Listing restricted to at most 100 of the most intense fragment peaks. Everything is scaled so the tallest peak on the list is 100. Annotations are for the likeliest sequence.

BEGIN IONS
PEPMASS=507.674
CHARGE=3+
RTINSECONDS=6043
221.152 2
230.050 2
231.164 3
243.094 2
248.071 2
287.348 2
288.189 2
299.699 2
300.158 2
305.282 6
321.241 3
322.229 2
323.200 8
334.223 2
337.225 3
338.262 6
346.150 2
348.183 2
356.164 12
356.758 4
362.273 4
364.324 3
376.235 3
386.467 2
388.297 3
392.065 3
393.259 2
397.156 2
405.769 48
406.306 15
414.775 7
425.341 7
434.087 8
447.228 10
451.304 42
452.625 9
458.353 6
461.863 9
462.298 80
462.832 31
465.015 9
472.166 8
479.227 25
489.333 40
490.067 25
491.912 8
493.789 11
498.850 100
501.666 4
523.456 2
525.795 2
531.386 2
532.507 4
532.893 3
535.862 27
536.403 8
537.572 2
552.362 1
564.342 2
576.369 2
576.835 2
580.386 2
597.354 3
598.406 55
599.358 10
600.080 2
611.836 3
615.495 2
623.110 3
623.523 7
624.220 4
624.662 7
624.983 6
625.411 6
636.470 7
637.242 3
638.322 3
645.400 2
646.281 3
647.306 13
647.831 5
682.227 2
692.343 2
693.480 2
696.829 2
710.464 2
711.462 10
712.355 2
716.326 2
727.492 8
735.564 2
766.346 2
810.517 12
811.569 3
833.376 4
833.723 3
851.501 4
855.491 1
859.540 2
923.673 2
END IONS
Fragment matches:
* 299.699 = y2(2+)
* 405.769 = y4(2+)
* 451.304 = y1
* 501.666 = prec-H2O(3+)
* 598.406 = y2
* 693.480 = b4-H2O
* 711.462 = b4
* 810.517 = b5
Best match: [TMTpro]-PPLVVLFK[TMTpro]
Probability correct: 60%

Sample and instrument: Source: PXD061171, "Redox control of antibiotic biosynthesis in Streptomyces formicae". Taxon: Streptomyces formicae. Sample details: material: whole-cell biomass; medium: SFM agar; time: 5 days growth. Proteins were digested with trypsin. Recorded with CID fragmentation (instrument: Orbitrap Eclipse).